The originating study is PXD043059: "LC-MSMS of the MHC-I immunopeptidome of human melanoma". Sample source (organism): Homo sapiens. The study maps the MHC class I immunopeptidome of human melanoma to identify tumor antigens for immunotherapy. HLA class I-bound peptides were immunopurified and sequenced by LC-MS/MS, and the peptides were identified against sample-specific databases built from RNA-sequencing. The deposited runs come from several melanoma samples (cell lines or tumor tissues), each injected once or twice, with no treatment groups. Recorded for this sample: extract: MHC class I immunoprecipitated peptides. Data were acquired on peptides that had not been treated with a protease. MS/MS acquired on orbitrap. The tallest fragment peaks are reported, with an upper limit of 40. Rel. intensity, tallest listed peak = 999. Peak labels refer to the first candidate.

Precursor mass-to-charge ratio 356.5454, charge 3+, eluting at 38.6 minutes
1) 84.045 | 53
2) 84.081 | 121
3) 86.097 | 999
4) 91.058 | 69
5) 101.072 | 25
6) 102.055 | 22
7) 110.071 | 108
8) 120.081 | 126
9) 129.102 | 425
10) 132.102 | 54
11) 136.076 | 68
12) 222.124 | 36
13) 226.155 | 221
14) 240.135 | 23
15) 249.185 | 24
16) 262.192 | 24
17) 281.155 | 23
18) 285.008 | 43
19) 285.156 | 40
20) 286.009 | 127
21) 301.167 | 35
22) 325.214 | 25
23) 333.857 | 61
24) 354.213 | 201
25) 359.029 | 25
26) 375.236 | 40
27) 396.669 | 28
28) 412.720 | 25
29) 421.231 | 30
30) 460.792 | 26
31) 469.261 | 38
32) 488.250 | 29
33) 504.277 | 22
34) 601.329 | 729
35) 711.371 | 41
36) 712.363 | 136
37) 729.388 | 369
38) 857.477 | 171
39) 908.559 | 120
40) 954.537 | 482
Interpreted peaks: {"132.102": "y1 +L", "375.236": "y3 +RS", "504.277": "y4 +E", "601.329": "y5 +P", "301.167": "y5(2+)", "729.388": "y6 +Q", "857.477": "y7 +K", "954.537": "y8 +P", "711.371": "y6-18", "712.363": "y6-17", "469.261": "y8-17(2+)", "226.155": "int. PK", "354.213": "int. PKQ", "84.045": "Imm-E-18", "84.081": "Imm-K-17", "86.097": "Imm-L/I", "101.072": "Imm-Q", "102.055": "Imm-E"}
Peptide: LPKQPERSL
Estimated confidence: very strong, 99%
Formula: C47H82N14O14
Calculated mass: 1066.6135 Da
Cleavages seen: 7 of 8
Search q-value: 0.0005
Neutral mass: 1066.614 Da